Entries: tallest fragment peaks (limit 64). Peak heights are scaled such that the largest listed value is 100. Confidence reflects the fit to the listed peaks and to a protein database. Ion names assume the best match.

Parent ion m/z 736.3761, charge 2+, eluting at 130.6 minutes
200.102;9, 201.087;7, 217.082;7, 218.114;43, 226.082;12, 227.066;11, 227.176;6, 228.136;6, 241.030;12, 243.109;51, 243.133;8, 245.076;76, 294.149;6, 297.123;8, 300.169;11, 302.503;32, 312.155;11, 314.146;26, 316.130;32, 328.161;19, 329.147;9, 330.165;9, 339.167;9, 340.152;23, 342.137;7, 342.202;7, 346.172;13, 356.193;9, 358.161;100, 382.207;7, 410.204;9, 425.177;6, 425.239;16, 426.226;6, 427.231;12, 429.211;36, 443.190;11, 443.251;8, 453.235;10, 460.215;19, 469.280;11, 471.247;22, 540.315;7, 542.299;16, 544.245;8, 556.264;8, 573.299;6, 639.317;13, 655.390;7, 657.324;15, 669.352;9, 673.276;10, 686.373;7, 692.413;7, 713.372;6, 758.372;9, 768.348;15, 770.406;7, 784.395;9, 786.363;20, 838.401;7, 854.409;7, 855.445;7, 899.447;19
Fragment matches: 218.114 -> y2, 346.172 -> y3, 460.215 -> y4, 573.299 -> y5, 245.076 -> b2, 358.161 -> b3, 471.247 -> b4, 657.324 -> b5, 786.363 -> b6, 899.447 -> b7, 200.102 -> y2-H2O, 201.087 -> y2-NH3, 328.161 -> y3-H2O, 329.147 -> y3-NH3, 443.190 -> y4-NH3, 669.352 -> y6-NH3, 227.066 -> b2-H2O, 340.152 -> b3-H2O, 453.235 -> b4-H2O, 639.317 -> b5-H2O, 768.348 -> b6-H2O, 217.082 -> a2, 330.165 -> a3, 443.251 -> a4, 758.372 -> a6, 227.176 -> int. LI, 243.109 -> int. NQ, 243.133 -> int. EL, 300.169 -> int. IW, 314.146 -> int. NQA, 316.130 -> int. WE, 342.202 -> int. DLI, 356.193 -> int. LNQ, 427.231 -> int. LNQA, 429.211 -> int. IWE, 469.280 -> int. LLNQ, 542.299 -> int. LIWE
Possible peptides:
- EDLIWELLNQAQ (prob. 99%)
Molecular formula: C66H102N16O22
Monoisotopic mass: 1470.7355 Da
Error: +1.5 ppm
Share of listed intensity explained: 75%
Bond coverage: 9 of 11
Protein match: Serotransferrin (TF, P02787)
Position in protein: 279-290
Observed mass: 1470.738 Da

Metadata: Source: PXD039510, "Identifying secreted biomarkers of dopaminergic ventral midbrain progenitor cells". Species: Homo sapiens. Sample details: method: label-free LC-MS/MS, Q Exactive HF-X. Proteolysis was carried out with trypsin. Fragmentation = HCD.